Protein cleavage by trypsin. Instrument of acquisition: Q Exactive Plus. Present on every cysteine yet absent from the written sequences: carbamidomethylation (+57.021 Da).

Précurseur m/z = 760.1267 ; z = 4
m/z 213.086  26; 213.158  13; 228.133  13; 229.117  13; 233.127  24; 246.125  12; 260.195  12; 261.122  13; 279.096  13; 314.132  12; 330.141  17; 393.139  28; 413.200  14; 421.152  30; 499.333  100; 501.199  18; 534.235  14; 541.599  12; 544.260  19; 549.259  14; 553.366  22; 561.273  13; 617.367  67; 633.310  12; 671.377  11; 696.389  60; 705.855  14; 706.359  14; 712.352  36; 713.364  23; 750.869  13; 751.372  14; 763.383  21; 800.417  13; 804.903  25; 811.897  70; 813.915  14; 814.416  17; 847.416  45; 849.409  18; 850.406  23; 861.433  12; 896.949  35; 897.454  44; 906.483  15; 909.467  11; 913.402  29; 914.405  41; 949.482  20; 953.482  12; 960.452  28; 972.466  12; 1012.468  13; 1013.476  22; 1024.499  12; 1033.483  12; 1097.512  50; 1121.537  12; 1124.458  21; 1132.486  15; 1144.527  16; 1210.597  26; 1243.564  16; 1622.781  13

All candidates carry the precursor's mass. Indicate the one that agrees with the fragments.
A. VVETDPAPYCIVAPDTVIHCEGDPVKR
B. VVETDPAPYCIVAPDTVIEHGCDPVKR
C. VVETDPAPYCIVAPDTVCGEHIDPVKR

Option A, VVETDPAPYCIVAPDTVIHCEGDPVKR. Per candidate, the matched b and y ions number 19 for A, 16 for B and 14 for C.

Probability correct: 0.99
Peak identities:
499.333: y4
811.897: y14^2+
1097.512: y9
847.416: y15^2+
897.454: y16^2+ isotope
712.352: b7
896.949: y16^2+
421.152: int(PYC)
960.452: y8
1210.597: y10
763.383: y13^2+
544.260: b5
1132.486: b10
549.259: y9^2+
534.235: int(PYCI)
706.359: y12^2+ isotope
413.200: int(PDTV)
705.855: y12^2+
1622.781: y14
800.417: y7
953.482: y17^2+
541.599: y14^3+
1024.499: y18-H2O^2+
314.132: int(TDP)
972.466: b9
671.377: y6